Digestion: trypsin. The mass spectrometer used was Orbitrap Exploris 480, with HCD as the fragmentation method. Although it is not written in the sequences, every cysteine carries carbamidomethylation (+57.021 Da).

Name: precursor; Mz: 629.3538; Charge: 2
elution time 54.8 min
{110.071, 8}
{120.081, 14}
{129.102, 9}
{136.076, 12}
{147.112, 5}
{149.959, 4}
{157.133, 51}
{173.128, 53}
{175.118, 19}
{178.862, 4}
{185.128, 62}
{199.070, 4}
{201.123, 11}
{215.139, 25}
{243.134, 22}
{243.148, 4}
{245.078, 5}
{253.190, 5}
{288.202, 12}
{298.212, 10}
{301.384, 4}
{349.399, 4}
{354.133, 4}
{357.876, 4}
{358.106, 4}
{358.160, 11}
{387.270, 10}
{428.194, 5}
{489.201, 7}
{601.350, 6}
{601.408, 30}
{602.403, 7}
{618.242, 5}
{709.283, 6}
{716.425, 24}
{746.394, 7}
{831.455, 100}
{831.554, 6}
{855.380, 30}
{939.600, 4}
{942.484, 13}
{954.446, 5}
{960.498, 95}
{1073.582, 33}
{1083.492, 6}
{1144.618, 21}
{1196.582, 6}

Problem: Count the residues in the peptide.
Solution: Residues: 11.

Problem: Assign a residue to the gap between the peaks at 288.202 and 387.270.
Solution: Spacing 99.068 -> valine (V), residue mass 99.068.

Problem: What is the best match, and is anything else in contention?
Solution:
#1 LALEN[+0.9840]DTLVIR (confidence 99%)

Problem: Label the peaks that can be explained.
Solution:
y1 175.118
y2 288.202
y3 387.270
y6 716.425
y7 831.455
y8 960.498
y9 1073.582
y10 1144.618
b2 185.128
b3 298.212
y8-H2O 942.484
a2 157.133
internal TL 215.139
internal LE 243.134
internal EN[+0.9840] 245.078
internal LEN[+0.9840] 358.160

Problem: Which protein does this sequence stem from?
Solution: (rape) hypothetical protein (DARMORV10_A01P16470.1, A0A816XR37, Brassica napus), residues 136 to 146; it is shared, with other genes numbering 1.